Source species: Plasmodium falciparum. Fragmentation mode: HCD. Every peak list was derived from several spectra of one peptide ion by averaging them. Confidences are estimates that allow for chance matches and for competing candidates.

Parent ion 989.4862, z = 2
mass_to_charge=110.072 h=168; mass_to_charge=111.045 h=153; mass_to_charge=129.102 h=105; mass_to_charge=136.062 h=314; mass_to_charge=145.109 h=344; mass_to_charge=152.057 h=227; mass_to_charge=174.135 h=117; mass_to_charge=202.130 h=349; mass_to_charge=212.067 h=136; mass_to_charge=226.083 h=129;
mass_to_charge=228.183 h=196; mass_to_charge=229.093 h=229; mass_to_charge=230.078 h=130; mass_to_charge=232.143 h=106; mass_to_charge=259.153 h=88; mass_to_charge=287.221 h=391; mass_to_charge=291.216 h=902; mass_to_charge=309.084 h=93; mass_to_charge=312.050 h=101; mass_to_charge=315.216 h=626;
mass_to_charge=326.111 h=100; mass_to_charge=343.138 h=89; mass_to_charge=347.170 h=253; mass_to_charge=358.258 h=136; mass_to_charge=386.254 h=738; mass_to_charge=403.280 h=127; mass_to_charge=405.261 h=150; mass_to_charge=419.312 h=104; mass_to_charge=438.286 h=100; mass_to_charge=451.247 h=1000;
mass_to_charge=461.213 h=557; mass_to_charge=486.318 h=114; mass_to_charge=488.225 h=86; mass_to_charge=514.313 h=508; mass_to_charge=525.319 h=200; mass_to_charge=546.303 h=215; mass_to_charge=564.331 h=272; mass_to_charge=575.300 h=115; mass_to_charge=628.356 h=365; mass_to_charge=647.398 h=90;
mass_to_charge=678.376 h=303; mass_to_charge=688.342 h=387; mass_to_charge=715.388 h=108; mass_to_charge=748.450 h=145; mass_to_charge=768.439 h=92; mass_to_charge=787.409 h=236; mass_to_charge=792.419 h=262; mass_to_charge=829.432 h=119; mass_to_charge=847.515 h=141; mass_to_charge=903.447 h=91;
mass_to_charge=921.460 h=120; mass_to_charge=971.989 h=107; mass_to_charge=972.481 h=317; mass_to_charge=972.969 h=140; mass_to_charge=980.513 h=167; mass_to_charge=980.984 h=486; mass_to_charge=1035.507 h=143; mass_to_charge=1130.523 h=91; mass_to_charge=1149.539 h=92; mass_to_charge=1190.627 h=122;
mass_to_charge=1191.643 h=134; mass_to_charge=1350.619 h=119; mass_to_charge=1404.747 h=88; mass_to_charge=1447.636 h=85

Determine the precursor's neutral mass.
1976.958 Da, which is the difference m/z − 1.00728 multiplied by 2.

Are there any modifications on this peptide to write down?
Yes. Modification list: an iTRAQ 4-plex tag on the N-terminus, carbamidomethylation on C14 and an iTRAQ 4-plex tag on K15.

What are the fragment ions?
291.216 = y1, 451.247 = y2, 564.331 = y3, 678.376 = y4, 792.419 = y5, 921.460 = y6, 1035.507 = y7, 1149.539 = y8, 1350.619 = y10, 202.130 = b1, 315.216 = b2, 386.254 = b3, 514.313 = b4, 628.356 = b5, 715.388 = b6, 829.432 = b7, 903.447 = y6-H2O, 1447.636 = y11-NH3, 174.135 = a1, 287.221 = a2, 358.258 = a3, 486.318 = a4, 980.984 = p-NH3 2+, 229.093 = int. NN, 343.138 = int. NNN, 145.109 = cleaved tag

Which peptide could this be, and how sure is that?
1) [+144.1021]-GIAQNSNNNENNIC[+57.0215]K[+144.1021], very strong

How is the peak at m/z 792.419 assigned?
Ion: y5. m/z: 792.419. Corresponds to the last 5 residues (NNICK), charge 1+.